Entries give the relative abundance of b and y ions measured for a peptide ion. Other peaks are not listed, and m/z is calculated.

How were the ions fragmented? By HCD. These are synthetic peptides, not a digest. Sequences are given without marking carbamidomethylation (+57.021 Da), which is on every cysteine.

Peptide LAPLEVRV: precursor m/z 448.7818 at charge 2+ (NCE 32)
118.086	4	y1
185.128	18	b2
274.187	4	y2
308.195	1	y5²⁺
356.721	100	y6²⁺
373.256	27	y3
392.240	3	y7²⁺
502.298	74	y4
615.382	78	y5
712.435	68	y6
783.472	6	y7

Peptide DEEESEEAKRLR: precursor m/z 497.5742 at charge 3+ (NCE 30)
175.119	3	y1
245.077	24	b2
322.222	3	y5²⁺
374.119	4	b3
386.743	4	y6²⁺
451.264	5	y7²⁺
494.780	37	y8²⁺
559.302	48	y9²⁺
623.823	100	y10²⁺
688.344	3	y11²⁺

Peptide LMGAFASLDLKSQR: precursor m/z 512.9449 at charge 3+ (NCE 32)
175.119	10	y1
245.132	24	b2
259.656	2	y4²⁺
302.153	18	b3
303.178	4	y2
316.198	9	y5²⁺
373.190	3	b4
373.711	5	y6²⁺
390.210	37	y3
430.253	9	y7²⁺
473.769	34	y8²⁺
509.288	42	y9²⁺
518.305	25	y4
574.313	3	b11²⁺
582.822	54	y10²⁺
618.341	14	y11²⁺
631.389	34	y5
646.852	100	y12²⁺
712.372	26	y13²⁺
746.416	43	y6
859.500	24	y7
946.532	54	y8
1017.569	30	y9
1164.637	6	y10

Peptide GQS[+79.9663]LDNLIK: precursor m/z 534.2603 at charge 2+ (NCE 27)
147.113	65	y1
186.087	71	b2
244.166	2	y4²⁺
260.197	27	y2
353.086	10	b3
358.221	1	y6²⁺
373.281	11	y3
487.324	23	y4
505.750	8	y8²⁺
581.197	3	b5
602.351	70	y5
715.435	56	y6
808.324	5	b7
882.433	100	y7
921.408	3	b8

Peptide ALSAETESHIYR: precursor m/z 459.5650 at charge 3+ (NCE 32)
175.119	44	y1
185.128	67	b2
272.160	11	b3
294.666	14	y4²⁺
338.182	98	y2
402.704	8	y6²⁺
451.266	56	y3
453.227	65	y7²⁺
517.749	49	y8²⁺
553.267	34	y9²⁺
588.325	49	y4
596.783	88	y10²⁺
601.788	16	b11²⁺
653.325	3	y11²⁺
675.357	100	y5
804.400	66	y6
905.448	96	y7
1034.490	41	y8

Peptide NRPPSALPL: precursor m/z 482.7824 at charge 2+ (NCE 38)
229.155	100	y2
271.151	13	b2
552.289	4	b5
623.326	39	b6
736.410	25	b7

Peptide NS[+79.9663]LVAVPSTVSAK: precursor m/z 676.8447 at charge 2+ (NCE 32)
147.113	3	y1
282.049	9	b2
305.182	10	y3
395.133	6	b3
404.250	4	y4
494.201	7	b4
505.298	4	y5
565.238	2	b5
592.330	3	y6
689.383	100	y7
788.451	23	y8
859.488	67	y9
958.557	30	y10
1071.641	2	y11

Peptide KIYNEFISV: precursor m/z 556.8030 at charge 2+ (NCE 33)
118.086	35	y1
205.118	100	y2
242.186	2	b2
318.202	2	y3
324.671	3	b5²⁺
405.250	4	b3
498.263	2	b8²⁺
519.293	5	b4
648.335	41	b5
795.404	48	b6
908.488	20	b7
995.520	4	b8

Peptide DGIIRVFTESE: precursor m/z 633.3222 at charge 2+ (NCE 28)
148.060	86	y1
173.056	3	b2
235.092	100	y2
286.140	14	b3
364.135	6	y3
399.224	3	b4
401.235	2	b7²⁺
451.758	4	b8²⁺
465.183	11	y4
516.280	6	b9²⁺
555.325	13	b5
559.796	5	b10²⁺
612.251	4	y5
654.393	17	b6
711.320	2	y6
801.462	43	b7
867.421	13	y7
902.509	26	b8
980.505	19	y8
1031.552	70	b9
1118.584	31	b10